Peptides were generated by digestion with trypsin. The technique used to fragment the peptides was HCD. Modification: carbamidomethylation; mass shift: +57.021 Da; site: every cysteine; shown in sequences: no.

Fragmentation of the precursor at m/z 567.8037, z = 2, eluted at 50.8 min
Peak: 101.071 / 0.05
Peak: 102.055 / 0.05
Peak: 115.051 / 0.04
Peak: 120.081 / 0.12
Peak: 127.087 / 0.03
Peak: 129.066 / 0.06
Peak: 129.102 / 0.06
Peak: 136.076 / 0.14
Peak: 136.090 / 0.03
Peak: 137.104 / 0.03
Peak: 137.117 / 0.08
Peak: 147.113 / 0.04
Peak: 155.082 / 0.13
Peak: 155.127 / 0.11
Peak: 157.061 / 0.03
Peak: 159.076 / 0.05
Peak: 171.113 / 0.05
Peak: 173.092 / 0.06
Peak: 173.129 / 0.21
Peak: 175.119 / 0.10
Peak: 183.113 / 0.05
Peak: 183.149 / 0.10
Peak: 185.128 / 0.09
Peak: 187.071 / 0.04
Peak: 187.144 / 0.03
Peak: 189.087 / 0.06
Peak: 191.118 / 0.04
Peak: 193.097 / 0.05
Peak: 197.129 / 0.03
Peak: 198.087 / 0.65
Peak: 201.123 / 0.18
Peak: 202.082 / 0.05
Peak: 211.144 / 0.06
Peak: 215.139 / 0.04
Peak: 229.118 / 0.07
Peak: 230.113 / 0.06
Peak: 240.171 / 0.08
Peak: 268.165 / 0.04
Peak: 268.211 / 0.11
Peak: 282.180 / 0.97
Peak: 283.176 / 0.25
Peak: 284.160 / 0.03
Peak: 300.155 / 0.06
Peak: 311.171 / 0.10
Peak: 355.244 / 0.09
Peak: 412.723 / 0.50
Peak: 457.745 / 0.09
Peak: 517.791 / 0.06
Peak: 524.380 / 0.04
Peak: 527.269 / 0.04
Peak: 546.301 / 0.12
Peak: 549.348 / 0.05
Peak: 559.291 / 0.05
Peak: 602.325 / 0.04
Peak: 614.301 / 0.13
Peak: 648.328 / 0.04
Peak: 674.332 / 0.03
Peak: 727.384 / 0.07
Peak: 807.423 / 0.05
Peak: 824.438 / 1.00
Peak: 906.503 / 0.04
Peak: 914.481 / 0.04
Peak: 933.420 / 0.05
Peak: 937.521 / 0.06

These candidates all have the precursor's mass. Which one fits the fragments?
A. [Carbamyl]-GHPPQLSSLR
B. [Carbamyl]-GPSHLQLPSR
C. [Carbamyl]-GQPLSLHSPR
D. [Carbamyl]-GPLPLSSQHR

Option D. Matched b and y ion counts: 2 for A, 4 for B, 3 for C and 10 for D.

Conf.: near certain
Fragment ions: y(1) 175.119; y(4) 527.269; y(5) 614.301; y(6) 727.384; y(7) 824.438; y(7)(2+) 412.723; y(8) 937.521; y(9)(2+) 517.791; b(2) 198.087; b(3) 311.171; a(3) 283.176; parent-NH3(2+) 559.291; int(LS-CO) 173.129; int(LS-H2O) 183.113; int(PL-CO) 183.149; int(LS) 201.123; int(PL) 211.144; imm. Q 101.071